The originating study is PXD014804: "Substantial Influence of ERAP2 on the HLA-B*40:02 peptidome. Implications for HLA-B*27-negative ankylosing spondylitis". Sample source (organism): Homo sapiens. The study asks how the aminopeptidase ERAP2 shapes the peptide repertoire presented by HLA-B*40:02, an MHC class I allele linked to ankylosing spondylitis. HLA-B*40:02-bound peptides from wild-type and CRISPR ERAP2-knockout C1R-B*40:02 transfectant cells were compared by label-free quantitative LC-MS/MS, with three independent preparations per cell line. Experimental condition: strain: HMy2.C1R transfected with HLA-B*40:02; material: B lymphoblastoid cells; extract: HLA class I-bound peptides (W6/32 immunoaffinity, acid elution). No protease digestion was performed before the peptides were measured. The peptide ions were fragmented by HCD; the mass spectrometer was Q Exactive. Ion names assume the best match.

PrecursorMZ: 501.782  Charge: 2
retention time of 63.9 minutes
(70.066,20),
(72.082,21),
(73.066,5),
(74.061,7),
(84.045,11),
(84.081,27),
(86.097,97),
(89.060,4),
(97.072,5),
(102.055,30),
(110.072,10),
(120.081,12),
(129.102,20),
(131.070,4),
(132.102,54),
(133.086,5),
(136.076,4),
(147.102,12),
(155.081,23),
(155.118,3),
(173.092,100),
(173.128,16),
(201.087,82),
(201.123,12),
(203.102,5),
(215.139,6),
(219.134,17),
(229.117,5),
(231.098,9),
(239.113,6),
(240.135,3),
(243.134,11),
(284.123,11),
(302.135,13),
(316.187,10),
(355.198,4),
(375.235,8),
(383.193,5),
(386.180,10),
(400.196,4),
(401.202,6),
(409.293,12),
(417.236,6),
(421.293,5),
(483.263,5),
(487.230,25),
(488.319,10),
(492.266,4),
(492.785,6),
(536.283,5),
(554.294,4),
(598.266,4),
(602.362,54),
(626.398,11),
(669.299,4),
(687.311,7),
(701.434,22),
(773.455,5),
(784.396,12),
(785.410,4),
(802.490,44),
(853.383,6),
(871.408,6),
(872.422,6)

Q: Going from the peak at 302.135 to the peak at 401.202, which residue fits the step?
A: That is a gap of 99.067, so it matches valine (V) (residue mass 99.068).

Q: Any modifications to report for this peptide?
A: None to report.

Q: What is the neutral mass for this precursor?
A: Take the m/z, subtract 1.00728, multiply what remains by 2, and you get 1001.549 Da.

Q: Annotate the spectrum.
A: 132.102 = y1 +L | 219.134 = y2 +S | 375.235 = y3 +R | 488.319 = y4 +L | 602.362 = y5 +N | 701.434 = y6 +V | 201.087 = b2 +AE | 302.135 = b3 +T | 401.202 = b4 +V | 201.123 = y2-H2O | 284.123 = b3-H2O | 383.193 = b4-H2O | 173.092 = a2 | 203.102 = int ET-CO | 231.098 = int ET | 72.082 = Imm-V | 74.061 = Imm-T | 84.045 = Imm-E-H2O | 86.097 = Imm-L/I | 102.055 = Imm-E

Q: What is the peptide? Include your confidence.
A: AETVNLRSL
Confidence: almost certain, 99%
Another precursor seems to contribute: AETFHTPSL, charge 2, m/z 501.75; its peaks: 316.187 = y3 | 417.236 = y4 | 554.294 = y5 | 687.311 = b6